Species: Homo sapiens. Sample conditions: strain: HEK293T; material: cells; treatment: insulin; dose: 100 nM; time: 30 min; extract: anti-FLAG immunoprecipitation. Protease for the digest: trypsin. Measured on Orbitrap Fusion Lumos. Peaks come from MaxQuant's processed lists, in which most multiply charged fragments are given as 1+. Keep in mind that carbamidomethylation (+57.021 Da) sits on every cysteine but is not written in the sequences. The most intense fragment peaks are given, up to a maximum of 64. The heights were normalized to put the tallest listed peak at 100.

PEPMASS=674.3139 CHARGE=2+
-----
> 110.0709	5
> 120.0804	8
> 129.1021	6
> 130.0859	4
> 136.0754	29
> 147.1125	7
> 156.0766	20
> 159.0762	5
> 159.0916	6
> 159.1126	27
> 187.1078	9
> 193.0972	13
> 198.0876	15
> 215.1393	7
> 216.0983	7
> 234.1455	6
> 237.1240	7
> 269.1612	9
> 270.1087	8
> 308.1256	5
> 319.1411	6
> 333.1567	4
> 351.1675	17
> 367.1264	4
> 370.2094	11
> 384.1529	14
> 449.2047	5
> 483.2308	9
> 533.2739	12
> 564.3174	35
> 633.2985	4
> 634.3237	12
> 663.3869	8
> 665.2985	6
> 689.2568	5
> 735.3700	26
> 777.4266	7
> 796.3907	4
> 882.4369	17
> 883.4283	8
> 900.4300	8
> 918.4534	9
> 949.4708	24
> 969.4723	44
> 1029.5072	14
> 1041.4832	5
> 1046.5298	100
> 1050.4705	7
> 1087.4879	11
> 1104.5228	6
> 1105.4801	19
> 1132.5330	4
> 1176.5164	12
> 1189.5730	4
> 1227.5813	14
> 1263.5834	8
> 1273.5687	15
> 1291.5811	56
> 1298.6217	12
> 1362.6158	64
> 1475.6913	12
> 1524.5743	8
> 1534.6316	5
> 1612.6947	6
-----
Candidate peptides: {"ENPPNKM(diox)TQEK": "about even"}
Interpreted peaks:
147.1125 → y1
796.3907 → y6
1104.5228 → y9
129.1021 → y1-H2O
130.0859 → y1-NH3
1087.4879 → y9-NH3
216.0983 → a2
665.2985 → p-H2O^2